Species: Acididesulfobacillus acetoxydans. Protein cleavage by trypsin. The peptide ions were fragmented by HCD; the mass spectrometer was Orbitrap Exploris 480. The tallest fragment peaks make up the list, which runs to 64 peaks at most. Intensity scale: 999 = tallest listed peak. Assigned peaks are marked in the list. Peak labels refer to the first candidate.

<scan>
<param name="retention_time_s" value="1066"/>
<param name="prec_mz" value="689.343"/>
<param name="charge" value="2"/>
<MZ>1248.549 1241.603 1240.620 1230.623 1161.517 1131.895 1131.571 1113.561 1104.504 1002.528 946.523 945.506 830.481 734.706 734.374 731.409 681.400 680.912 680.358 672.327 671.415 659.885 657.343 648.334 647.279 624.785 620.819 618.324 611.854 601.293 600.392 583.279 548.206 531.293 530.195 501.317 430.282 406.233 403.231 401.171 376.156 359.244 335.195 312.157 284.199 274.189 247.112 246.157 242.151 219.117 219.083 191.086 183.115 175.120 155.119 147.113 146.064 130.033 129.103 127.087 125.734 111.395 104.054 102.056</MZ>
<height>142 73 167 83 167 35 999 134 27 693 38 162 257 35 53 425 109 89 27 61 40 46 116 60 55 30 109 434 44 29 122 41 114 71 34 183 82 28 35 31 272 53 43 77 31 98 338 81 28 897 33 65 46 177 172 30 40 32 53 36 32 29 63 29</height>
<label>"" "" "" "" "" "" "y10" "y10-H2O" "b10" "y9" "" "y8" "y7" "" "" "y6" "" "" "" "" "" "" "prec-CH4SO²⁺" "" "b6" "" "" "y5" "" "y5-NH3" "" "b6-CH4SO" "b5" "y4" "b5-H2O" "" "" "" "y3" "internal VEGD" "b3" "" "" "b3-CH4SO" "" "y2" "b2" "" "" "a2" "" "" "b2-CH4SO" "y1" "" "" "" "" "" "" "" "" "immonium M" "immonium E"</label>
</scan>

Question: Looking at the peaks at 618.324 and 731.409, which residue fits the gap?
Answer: Here the gap is 113.085, a match for leucine or isoleucine (L/I) with its residue mass of 113.084.

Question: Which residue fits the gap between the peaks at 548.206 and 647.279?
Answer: With a residue mass of 99.068, valine (V) matches the gap of 99.073.

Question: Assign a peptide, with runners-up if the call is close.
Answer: M(ox)VEGDVISQEVR [very strong, 99%]

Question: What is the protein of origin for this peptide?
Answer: peptidylprolyl isomerase (DEACI_0531, A0A8S0XV02), residues 81 to 92; number of other genes with the same peptide: 1.

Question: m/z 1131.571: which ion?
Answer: Peak m/z 1131.571 -> y10: the last 10 residues (EGDVISQEVR), charge 1+.

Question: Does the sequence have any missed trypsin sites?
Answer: None were missed.

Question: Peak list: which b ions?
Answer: b2, b3, b5, b6 and b10.